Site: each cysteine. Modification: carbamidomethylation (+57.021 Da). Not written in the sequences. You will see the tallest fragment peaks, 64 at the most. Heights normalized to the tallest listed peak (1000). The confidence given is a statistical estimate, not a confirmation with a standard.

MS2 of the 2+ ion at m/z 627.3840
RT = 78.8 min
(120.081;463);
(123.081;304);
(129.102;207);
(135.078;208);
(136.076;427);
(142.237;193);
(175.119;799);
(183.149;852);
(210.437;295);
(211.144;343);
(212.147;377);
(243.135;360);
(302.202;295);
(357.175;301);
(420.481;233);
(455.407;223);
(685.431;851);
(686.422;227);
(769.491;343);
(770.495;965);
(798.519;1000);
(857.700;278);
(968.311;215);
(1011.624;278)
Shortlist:
1. IENVLGIQVIR	very high
Modifications: none; Chemical formula: C56H100N16O16; Precursor mass error: +2.5 ppm; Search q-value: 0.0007; From protein: Uncharacterized protein (PTTT1_LOCUS2946, A0A8J9RZH6); Stretches of unproven order: I1-E2, G6-I10
Peak assignments: {"y(1)": 175.119, "y(6)": 685.431, "y(7)": 798.519, "y(9)": 1011.624, "b(2)": 243.135, "b(3)": 357.175}

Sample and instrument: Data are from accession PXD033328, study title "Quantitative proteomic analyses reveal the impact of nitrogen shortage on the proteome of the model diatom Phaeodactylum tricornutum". Origin (species): Phaeodactylum tricornutum. Experimental condition: strain: Pt1 CCMP2561; material: cells; time: 7 days. Peptides were generated by digestion with trypsin. Mass spectrometer Q Exactive HF, fragmentation HCD.